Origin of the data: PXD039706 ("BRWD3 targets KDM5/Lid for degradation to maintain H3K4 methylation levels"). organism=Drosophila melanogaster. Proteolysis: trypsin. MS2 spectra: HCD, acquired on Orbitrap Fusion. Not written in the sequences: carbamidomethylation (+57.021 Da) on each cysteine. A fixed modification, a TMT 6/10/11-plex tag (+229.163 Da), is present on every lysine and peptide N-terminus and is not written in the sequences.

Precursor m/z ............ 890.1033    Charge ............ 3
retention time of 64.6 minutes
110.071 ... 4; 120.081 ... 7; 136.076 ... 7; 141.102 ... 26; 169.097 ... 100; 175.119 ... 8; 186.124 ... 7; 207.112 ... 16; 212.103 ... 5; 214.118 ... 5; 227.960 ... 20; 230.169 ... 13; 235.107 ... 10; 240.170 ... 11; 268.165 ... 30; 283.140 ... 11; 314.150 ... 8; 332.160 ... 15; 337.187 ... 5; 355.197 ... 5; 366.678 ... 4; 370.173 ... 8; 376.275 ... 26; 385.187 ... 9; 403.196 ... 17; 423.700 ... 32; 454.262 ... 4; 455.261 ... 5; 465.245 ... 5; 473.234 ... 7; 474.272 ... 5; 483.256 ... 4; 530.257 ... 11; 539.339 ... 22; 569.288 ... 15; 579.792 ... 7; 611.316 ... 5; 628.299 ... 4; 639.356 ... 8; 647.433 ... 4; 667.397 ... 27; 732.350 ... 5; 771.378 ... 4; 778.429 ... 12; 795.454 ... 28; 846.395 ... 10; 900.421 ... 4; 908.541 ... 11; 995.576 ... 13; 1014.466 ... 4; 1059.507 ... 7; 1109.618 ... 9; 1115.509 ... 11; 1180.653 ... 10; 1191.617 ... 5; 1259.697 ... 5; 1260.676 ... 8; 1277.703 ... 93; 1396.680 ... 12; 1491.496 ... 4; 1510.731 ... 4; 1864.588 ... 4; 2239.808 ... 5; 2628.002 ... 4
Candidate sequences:
- SHDYNVNVNPAITNEFSGAAYR: 99%
Modifications: only the fixed ones; Chemical formula: C114[13C]4H175N32[15N]O38; Mass error: +0.0 ppm; Share of listed intensity explained: 24%; Bonds covered: 13 of 21; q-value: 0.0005; Source protein: Chorion peroxidase (Pxt, Q9VEG6); Taxon: Drosophila melanogaster; Residues whose order the peaks leave open: S1-H2, P10-I12, F16-Y21
Peak assignments:
110.071 H immonium
120.081 F immonium
136.076 Y immonium
175.119 y1
230.169 tag ion
283.140 internal NPA
366.678 b4++
423.700 b5++
454.262 b2
473.234 b6++
530.257 b7++
569.288 b3
579.792 b8++
628.299 b9-NH3++
732.350 b4
771.378 y7
846.395 b5
900.421 y8
1014.466 y9
1059.507 b7
1115.509 y10
1396.680 y13
1510.731 y14